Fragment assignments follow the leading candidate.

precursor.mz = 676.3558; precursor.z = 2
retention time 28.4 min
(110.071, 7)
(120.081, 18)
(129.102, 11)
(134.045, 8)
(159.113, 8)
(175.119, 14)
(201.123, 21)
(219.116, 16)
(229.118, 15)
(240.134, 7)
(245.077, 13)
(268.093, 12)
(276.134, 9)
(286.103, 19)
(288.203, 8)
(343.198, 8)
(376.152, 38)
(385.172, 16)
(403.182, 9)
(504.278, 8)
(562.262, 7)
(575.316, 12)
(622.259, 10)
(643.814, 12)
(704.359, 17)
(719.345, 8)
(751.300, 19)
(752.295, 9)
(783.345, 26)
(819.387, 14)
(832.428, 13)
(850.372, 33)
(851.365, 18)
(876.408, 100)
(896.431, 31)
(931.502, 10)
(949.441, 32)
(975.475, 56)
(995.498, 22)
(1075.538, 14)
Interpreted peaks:
175.119 y1
783.345 y6
896.431 y7
995.498 y8
719.345 y6-CH4SO
832.428 y7-CH4SO
931.502 y8-CH4SO
240.134 b3-H2O
Candidate: IGSVVISM[Oxidation]NPYR (0.85) / other (0.15)
Molecular formula: C59H98N16O18S | Calculated monoisotopic mass: 1350.6966 Da | Precursor mass error: +0.4 ppm | Share of listed intensity explained: 18% | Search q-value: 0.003 | Specificity: one end was not made by the enzyme

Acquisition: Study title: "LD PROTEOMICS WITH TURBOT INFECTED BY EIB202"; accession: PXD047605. Source species: Scophthalmus maximus. The sample: material: liver lipid droplets; time: 48 hours post-injection; treatment: PBS injection (control). Peptides were produced with trypsin as the protease. The instrument in this experiment was Q Exactive HF; ions were fragmented by HCD.